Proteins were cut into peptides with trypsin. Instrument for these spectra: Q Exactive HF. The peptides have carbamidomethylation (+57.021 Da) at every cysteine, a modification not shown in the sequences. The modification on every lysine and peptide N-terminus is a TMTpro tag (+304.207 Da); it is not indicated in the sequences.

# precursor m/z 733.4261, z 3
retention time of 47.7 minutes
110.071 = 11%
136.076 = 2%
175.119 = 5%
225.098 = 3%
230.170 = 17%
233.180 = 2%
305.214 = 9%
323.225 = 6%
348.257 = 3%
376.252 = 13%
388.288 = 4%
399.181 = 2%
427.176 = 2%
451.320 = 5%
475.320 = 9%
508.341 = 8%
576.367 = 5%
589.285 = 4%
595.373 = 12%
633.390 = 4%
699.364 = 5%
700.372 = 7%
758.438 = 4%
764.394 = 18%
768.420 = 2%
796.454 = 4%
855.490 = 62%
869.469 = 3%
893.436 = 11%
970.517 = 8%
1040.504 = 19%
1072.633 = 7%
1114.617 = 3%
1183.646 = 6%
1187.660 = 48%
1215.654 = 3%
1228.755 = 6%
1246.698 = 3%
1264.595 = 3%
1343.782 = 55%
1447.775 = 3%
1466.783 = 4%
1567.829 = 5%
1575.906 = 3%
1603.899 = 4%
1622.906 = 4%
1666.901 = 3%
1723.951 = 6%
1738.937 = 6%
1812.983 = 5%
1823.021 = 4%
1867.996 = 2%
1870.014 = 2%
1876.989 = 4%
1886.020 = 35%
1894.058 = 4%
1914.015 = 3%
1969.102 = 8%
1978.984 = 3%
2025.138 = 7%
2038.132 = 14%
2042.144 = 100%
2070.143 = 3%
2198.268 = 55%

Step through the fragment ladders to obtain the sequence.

Charge 3+ and m/z 733.4261 put the neutral mass of the precursor at 2197.256 Da.

The y series goes from the C-terminus, and its starting value is water plus a proton (19.018):
y1 451.320: +432.302 = K(+304.21)
y2 508.341: +57.021 = G
y3 595.373: +87.032 = S
y4 758.438: +163.065 = Y
y5 855.490: +97.052 = P
y6 970.517: +115.027 = D
y? 1622.906: +652.389 = a stretch of undetermined residues
y? 1723.951: +101.045 = T
y? 1823.021: +99.070 = V
The gap from the last y ion to the whole peptide (MH+) is 375.24, which corresponds to A with the terminal +304.21

The b series goes from the N-terminus, and its starting value is a proton (1.007):
b1 376.252: +375.245 = A with the terminal +304.21
b2 475.320: +99.068 = V
b3 576.367: +101.047 = T
b4 633.390: +57.023 = G
b5 796.454: +163.064 = Y
b6 1228.755: +432.301 = K(+304.21)
b7 1343.782: +115.027 = D
b9 1603.899: +260.117 = a mass that would fit L/I + M(+15.99), or P + Y
Last b ion to whole peptide (MH+, less water): 576.35 = a stretch of undetermined residues

The peptide in the match is AVTGYKDPYSGK, at 2197.256 Da by calculation.

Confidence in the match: 99%
Assigned peaks:
m/z 855.490: y5
m/z 1343.782: b7
m/z 2198.268: precursor
m/z 376.252: b1
m/z 595.373: y3
m/z 305.214: whole tag
m/z 475.320: b2
m/z 508.341: y2
m/z 970.517: y6
m/z 1228.755: b6
m/z 1723.951: y10
m/z 451.320: y1
m/z 576.367: b3
m/z 758.438: y4
m/z 1823.021: y11
m/z 1603.899: b9
m/z 1622.906: y9
m/z 633.390: b4
m/z 796.454: b5
m/z 1575.906: a9
m/z 348.257: a1
m/z 768.420: int GYKD
m/z 136.076: immonium Y